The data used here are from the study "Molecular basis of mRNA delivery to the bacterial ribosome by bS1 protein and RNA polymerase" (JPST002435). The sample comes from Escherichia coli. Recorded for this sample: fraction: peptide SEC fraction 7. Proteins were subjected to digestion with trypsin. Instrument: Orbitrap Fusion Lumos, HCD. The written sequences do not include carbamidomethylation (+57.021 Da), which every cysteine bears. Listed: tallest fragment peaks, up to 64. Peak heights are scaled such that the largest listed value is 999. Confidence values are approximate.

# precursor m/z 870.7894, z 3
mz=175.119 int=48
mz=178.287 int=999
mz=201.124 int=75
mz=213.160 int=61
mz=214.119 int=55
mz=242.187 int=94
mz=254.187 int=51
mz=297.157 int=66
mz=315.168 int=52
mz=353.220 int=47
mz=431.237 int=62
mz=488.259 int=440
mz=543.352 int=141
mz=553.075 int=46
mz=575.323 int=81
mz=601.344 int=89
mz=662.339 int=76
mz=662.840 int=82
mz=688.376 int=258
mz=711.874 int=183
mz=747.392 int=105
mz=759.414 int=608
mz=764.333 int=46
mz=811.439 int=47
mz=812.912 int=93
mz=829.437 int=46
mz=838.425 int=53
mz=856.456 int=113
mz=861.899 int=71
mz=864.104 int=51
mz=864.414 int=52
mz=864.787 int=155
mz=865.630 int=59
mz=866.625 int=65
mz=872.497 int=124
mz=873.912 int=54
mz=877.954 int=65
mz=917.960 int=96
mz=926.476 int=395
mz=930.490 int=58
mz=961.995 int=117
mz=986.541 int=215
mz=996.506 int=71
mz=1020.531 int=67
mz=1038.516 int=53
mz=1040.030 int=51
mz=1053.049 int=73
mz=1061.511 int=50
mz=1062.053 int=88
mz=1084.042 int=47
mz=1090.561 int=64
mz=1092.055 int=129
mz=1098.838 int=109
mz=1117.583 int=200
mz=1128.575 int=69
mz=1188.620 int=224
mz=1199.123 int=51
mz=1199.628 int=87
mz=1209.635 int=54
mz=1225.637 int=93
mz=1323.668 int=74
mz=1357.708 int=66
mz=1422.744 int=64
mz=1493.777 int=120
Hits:
1. VNTIE(me)ERPGGAANVAMNIASLGANAR (0.70)
2. VNTIEE(me)RPGGAANVAMNIASLGANAR (0.10)
3. VNTIEER(me)PGGAANVAMNIASLGANAR (0.05)
Source protein: Bifunctional protein HldE (hldE, Q7AAQ7)
Species: Escherichia coli
Neutral mass: 2609.346 Da
Interpreted peaks (first sequence):
759.41  y8+
488.26  y5+
926.48  b18++
688.38  y7+
1188.62  y12+
986.54  y10+
1117.58  y11+
711.87  b14++
864.79  p-H2O+++
1092.06  y22++
872.50  y9+
1493.78  b15+
962.00  b19++
856.46  b7+
747.39  b15++
917.96  b18-NH3++
812.91  b16++
601.34  y6+
1062.05  b21++
1199.63  y24++ M+1
662.84  b13++ M+1
662.34  b13++
201.12  int. SL
1323.67  b13+
1053.05  b21-H2O++
996.51  b20-H2O++
1020.53  y21++
297.16  b3-H2O+
877.95  y19++
1422.74  b14+
1090.56  b22++
431.24  y4+
214.12  b2+
1209.64  b12+
315.17  b3+
1199.12  y24++
175.12  y1+